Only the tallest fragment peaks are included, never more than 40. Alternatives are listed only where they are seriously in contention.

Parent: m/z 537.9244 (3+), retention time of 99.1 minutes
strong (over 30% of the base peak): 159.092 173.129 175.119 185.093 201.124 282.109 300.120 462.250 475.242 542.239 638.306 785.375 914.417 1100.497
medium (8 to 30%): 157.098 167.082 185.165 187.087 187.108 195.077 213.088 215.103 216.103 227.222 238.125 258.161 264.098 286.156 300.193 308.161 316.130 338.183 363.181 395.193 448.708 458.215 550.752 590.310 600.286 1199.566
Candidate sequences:
#1 DPSLVWEFYHYR | 0.99
Modifications: none
Calculated monoisotopic mass: 1610.7518 Da
Mass error: -0.3 ppm
Bond coverage: 10 of 11
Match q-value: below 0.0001
Source protein: NAD-dependent protein deacylase sirtuin-5, mitochondrial (sirt5, Q6DHI5)
Location: 90-101
Species: Danio rerio
Neutral mass: 1610.751 Da
Order not fixed by the main ion series: D1-P2
Assignments: Imm-W 159.09; int SL-CO 173.13; y1 175.12; a2 185.09; b2-H2O 195.08; int SL 201.12; b2 213.09; y3^2 238.13; int VW-CO 258.16; b3-H2O 282.11; int VW 286.16; b3 300.12; int SLV 300.19; int WE 316.13; y2 338.18; b4-H2O 395.19; y6-H2O^2 448.71; y3-NH3 458.22; y3 475.24; y7-NH3^2 542.24; y7^2 550.75; y8^2 600.29; y4 638.31; y5 785.38; y6 914.42; y7 1100.50; y8 1199.57

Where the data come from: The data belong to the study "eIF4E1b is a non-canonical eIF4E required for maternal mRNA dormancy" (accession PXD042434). The sample under study is from Danio rerio. Digested with trypsin. Frag. method: HCD.